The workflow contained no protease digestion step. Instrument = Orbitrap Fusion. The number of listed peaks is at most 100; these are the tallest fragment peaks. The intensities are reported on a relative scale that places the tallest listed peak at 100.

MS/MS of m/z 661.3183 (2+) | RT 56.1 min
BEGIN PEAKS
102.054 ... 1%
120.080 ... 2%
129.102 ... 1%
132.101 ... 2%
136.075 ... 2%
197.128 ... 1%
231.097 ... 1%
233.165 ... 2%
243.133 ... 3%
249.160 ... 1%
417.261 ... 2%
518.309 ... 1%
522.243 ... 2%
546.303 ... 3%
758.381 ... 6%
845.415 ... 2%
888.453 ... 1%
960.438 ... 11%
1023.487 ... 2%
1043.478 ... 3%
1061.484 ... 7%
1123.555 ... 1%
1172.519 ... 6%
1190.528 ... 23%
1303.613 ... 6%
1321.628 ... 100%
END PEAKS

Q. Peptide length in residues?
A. Peptide length = 11 residues.

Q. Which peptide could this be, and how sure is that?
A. FLREPDSDTEL
Match confidence: very strong
Other possibilities: none

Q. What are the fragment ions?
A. precursor = 1321.63, b10 = 1190.53, b8 = 960.44, b9 = 1061.48, b10-H2O = 1172.52, b6 = 758.38, y2-H2O = 243.13, b9-H2O = 1043.48, b4 = 546.30, imm F = 120.08, a2 = 233.17, y1 = 132.10, b3 = 417.26, b9-H2O^2 = 522.24, b7 = 845.42, a4 = 518.31, imm E = 102.05